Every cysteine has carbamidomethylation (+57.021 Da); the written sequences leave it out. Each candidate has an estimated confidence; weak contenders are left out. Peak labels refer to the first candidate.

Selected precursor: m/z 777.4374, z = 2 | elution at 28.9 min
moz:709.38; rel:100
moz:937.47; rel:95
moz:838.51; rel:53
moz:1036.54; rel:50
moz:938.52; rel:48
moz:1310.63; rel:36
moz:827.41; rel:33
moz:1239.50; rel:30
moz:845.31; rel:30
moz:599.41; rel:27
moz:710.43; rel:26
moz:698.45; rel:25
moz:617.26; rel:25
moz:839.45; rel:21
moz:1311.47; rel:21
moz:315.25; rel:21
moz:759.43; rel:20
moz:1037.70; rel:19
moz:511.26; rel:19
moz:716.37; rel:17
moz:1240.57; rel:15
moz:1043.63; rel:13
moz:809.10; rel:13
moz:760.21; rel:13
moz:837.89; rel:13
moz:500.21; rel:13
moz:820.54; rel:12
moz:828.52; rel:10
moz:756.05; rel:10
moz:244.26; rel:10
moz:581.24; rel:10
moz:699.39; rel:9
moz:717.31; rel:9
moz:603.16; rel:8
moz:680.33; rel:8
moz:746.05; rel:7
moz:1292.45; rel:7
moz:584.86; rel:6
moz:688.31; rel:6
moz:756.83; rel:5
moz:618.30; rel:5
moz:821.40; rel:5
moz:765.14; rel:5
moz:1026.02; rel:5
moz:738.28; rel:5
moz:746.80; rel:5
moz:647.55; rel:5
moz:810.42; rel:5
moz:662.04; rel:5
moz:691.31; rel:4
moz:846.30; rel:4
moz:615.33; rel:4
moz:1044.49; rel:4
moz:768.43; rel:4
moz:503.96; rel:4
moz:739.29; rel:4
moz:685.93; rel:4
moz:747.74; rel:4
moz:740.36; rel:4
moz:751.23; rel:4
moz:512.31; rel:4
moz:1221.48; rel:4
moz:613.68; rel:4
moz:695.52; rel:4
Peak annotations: {"y2": 244.26, "y3": 315.25, "b5-H2O": 500.21, "y5": 511.26, "y5 13C": 512.31, "b6-H2O": 599.41, "b6": 617.26, "b6 13C": 618.30, "a7": 688.31, "y7-H2O": 691.31, "y7": 709.38, "y7 13C": 710.43, "b7": 716.37, "b7 13C": 717.31, "parent-H2O²⁺": 768.43, "b8-H2O": 827.41, "b8-H2O 13C": 828.52, "y8": 838.51, "y8 13C": 839.45, "b8": 845.31, "b8 13C": 846.30, "y9": 937.47, "y9 13C": 938.52, "y10": 1036.54, "y10 13C": 1037.70, "b10": 1043.63, "b10 13C": 1044.49, "b12": 1239.50, "b12 13C": 1240.57, "b13": 1310.63, "b13 13C": 1311.47}
Best candidate: LTATMVVEPTPVAPK (0.99)
Modifications: none; Elemental formula: C70H120N16O21S; Calculated mass: 1552.8535 Da; Error: +4.4 ppm; Intensity explained: 76%; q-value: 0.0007; Protein match: Cilia- and flagella-associated protein 36 (Tb10.70.1130, Q38B23); Location: 246-260; Precursor neutral mass: 1552.860 Da; Order not fixed by the main ion series: L1-M5, P9-T10, P11-V12, P14-K15

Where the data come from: The biological source of the sample is Trypanosoma brucei. Recorded for this sample: material: cell lysate; treatment: affinity pull-down with TbUMSBP2 bait; extract: high-salt eluate, SDS-PAGE gel band, tryptic digest. Digestion of the proteins employed trypsin. Fragmentation: CID; instrument: LTQ Orbitrap. MS2 resolution: low (0.5 m/z tolerance).